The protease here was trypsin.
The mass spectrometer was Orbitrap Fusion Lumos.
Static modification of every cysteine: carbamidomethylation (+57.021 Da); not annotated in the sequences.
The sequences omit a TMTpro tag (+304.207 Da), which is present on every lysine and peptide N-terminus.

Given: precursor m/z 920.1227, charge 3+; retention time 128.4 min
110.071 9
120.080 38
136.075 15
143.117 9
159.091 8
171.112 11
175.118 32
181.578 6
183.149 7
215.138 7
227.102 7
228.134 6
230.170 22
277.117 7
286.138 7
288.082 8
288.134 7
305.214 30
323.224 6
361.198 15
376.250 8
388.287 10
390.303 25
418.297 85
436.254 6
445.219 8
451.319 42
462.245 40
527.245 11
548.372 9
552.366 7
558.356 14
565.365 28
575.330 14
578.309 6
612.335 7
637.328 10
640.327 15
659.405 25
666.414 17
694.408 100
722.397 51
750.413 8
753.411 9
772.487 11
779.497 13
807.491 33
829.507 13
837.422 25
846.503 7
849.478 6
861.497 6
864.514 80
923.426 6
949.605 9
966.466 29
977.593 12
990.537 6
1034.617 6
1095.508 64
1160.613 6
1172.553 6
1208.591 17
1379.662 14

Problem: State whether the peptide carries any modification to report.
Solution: No, none.

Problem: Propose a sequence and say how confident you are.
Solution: {"IFELGLGDDDGNLEEDFITWR": 0.99}

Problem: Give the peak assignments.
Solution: 175.118 -> y1, 361.198 -> y2, 462.245 -> y3, 575.330 -> y4, 722.397 -> y5, 837.422 -> y6, 966.466 -> y7, 1095.508 -> y8, 1208.591 -> y9, 1379.662 -> y11, 418.297 -> b1, 565.365 -> b2, 694.408 -> b3, 807.491 -> b4, 864.514 -> b5, 977.593 -> b6, 1034.617 -> b7, 445.219 -> y3-NH3, 846.503 -> b5-H2O, 390.303 -> a1, 666.414 -> a3, 779.497 -> a4, 949.605 -> a6, 143.117 -> internal-LG-CO, 171.112 -> internal-LG, 215.138 -> internal-IT, 228.134 -> internal-NL, 277.117 -> internal-FE, 286.138 -> internal-LGD, 288.082 -> internal-GDD, 288.134 -> internal-TW, 120.080 -> immonium F, 159.091 -> immonium W, 305.214 -> cleaved tag

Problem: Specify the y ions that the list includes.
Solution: y1, y2, y3, y4, y5, y6, y7, y8, y9 and y11.

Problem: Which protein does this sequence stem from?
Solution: NADPH--cytochrome P450 reductase (Por, P37040), residues 200 to 220.

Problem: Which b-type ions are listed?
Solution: b1, b2, b3, b4, b5, b6 and b7.